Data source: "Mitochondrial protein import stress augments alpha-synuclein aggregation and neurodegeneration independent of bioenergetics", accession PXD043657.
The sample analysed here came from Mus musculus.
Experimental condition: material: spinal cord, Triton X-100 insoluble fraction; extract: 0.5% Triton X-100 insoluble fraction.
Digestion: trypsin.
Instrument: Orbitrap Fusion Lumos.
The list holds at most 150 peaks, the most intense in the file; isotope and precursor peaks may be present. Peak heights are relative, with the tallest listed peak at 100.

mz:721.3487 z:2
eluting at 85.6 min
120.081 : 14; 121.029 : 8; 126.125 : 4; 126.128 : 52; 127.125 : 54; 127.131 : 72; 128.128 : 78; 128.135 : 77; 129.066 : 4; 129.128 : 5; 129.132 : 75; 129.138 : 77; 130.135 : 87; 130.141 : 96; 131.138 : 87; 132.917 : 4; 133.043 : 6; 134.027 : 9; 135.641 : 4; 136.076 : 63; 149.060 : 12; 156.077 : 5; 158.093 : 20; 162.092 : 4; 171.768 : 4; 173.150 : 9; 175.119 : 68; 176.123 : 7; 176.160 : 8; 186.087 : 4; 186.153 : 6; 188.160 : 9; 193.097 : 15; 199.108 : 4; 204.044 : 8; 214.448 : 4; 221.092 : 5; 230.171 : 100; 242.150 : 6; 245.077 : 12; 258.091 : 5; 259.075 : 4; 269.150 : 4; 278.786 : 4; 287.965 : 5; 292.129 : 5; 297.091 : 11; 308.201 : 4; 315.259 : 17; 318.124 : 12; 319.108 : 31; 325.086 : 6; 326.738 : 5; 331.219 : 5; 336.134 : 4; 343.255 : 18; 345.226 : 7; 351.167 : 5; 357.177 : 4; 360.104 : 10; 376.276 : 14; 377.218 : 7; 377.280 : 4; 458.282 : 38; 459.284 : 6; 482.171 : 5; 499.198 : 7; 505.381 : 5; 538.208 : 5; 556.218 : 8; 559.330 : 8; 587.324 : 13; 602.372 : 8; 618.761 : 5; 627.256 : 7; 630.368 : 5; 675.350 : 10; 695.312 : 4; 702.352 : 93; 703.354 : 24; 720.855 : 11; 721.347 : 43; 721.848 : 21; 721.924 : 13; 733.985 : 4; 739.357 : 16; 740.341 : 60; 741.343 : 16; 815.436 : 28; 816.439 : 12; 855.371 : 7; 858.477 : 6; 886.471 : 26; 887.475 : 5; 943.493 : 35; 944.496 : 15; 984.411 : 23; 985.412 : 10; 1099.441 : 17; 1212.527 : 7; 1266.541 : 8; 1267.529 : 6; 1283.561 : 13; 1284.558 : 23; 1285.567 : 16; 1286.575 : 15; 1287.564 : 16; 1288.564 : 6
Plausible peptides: not identified